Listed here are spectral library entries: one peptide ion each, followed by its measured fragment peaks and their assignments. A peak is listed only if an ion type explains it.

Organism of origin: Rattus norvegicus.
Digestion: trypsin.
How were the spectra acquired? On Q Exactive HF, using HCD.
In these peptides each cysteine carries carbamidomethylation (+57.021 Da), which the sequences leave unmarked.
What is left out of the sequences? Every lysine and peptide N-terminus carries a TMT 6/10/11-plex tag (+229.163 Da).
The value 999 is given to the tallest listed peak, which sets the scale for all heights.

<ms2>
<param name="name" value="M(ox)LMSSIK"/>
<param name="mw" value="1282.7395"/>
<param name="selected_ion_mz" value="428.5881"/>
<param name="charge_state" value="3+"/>
<mass_to_charge>104.0533 230.1704 376.2759 377.2059 426.2914 489.3603 490.2907 557.3330 576.3927 621.3320 663.4261</mass_to_charge>
<height>102 346 999 165 49 165 272 37 80 66 115</height>
<ann>"imm(M)" "whole tag" "y1" "b1" "b2-CH4SO" "y2" "b2" "b3-CH4SO" "y3" "b3" "y4"</ann>
</ms2>
Confidence: confident, 99%

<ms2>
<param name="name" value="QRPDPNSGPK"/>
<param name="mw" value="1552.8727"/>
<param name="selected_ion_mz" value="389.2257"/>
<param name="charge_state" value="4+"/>
<mass_to_charge>112.0878 230.1703 237.1684 363.7086 376.2754 412.2382 469.2579 473.3295 503.7681 512.7768 541.2798 709.3931</mass_to_charge>
<height>139 414 600 999 995 181 523 784 265 129 158 58</height>
<ann>"imm(R-NH3)" "whole tag" "y2++" "b4++" "y1" "b5++" "b6++" "y2" "b7-H2O++" "b7++" "b8++" "b4-NH3"</ann>
</ms2>
Confidence: fairly confident, 95%